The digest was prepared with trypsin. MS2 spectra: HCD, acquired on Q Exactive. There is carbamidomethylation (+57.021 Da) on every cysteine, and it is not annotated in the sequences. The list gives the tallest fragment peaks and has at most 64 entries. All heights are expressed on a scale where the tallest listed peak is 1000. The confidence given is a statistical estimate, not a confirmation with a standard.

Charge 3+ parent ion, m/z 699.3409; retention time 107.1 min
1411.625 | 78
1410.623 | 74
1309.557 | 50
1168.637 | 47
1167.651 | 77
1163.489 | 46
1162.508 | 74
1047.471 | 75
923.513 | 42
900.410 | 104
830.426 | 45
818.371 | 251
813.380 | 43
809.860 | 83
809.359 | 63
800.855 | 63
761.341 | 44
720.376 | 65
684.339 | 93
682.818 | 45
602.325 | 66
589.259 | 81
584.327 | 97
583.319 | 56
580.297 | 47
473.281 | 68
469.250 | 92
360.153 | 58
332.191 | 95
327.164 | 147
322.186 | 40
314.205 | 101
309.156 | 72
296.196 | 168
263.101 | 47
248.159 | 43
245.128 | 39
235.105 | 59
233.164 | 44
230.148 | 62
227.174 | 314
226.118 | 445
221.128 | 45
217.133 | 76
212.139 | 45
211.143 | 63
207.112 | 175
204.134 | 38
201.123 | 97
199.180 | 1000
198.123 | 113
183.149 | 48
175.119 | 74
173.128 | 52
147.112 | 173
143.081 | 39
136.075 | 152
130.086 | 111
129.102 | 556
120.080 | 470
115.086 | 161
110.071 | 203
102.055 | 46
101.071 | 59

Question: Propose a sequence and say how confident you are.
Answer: IISFPQTFDFSESQHGQK [confident]

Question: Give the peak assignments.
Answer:
imm. Q 101.071
imm. E 102.055
imm. H 110.071
imm. F 120.080
y1-18 129.102
y1-17 130.086
y1 147.112
int. IS-28 173.128
int. PQ-28 198.123
a2 199.180
int. IS 201.123
int. SF-28 207.112
int. FP-28 217.133
int. PQ 226.118
b2 227.174
int. SF 235.105
int. FP 245.128
int. FD 263.101
b3-18 296.196
int. PQT-18 309.156
b3 314.205
int. PQT 327.164
y3 332.191
y4 469.250
int. PQTFD 589.259
y6 684.339
y14-18^2+ 809.359
y14-17^2+ 809.860
y7 813.380
y14^2+ 818.371
y8 900.410
y10 1162.508
y12 1410.623
y12 13C 1411.625

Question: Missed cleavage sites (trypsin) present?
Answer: Missed sites: 0.

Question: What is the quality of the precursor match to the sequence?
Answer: The error is -0.1 ppm, given a calculated m/z of 699.3410.